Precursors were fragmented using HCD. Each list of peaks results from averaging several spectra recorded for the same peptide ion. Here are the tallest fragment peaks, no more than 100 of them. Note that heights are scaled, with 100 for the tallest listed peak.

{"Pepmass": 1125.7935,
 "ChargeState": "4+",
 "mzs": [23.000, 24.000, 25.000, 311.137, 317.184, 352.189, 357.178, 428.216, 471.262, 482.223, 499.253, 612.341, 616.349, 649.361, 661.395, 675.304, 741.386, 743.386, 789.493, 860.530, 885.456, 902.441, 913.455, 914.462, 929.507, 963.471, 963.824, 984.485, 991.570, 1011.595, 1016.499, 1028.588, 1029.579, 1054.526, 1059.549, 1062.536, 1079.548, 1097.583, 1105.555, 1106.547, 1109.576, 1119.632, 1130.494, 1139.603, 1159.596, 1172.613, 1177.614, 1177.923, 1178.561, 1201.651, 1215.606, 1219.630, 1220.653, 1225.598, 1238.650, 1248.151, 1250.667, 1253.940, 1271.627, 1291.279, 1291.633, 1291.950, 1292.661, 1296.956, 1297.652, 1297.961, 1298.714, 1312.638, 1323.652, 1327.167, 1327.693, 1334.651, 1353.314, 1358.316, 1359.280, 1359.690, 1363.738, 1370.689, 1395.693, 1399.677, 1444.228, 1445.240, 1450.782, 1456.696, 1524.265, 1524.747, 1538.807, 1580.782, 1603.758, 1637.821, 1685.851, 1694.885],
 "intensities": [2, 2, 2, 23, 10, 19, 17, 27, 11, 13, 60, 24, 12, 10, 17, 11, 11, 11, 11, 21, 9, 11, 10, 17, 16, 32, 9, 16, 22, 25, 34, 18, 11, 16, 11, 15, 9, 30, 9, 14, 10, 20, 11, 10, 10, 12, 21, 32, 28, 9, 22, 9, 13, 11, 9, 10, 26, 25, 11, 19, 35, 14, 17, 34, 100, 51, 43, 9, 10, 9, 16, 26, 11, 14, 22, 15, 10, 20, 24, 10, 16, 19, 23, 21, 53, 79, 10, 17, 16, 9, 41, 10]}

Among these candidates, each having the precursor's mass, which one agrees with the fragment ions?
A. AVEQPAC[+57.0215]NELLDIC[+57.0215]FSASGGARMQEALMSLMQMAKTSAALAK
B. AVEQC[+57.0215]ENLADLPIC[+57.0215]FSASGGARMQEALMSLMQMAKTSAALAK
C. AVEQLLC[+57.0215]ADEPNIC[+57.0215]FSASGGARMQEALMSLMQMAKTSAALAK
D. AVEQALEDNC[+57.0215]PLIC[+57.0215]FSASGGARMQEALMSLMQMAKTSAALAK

AVEQALEDNC[+57.0215]PLIC[+57.0215]FSASGGARMQEALMSLMQMAKTSAALAK, candidate D. Matching the b and y ions to the spectrum gives 21 for A, 22 for B, 22 for C and 29 for D.

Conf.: 0.99
Identified fragments:
mz,ion
1524.747,y29(2+) iso1
499.253,b5
1524.265,y29(2+)
1685.851,y32(2+)
1291.633,y25(2+)
1016.499,y29(3+)
1296.956,y36(3+)
428.216,b4
1250.667,y12
1334.651,y37(3+)
1253.940,y35(3+)
612.341,b6
1450.782,y14
991.570,y10
1215.606,y34(3+)
860.530,y9
1370.689,y27(2+)
1119.632,y11
1580.782,y30(2+)
661.395,y7
357.178,int. VEQ
1444.228,y28(2+)
1358.316,y38(3+)
482.223,b5-17
471.262,a5
789.493,y8
741.386,b7
1130.494,b10
317.184,int. KTS
1248.151,y24(2+)
1694.885,y16
1363.738,y13
1327.167,y26(2+)
1219.630,y23(2+)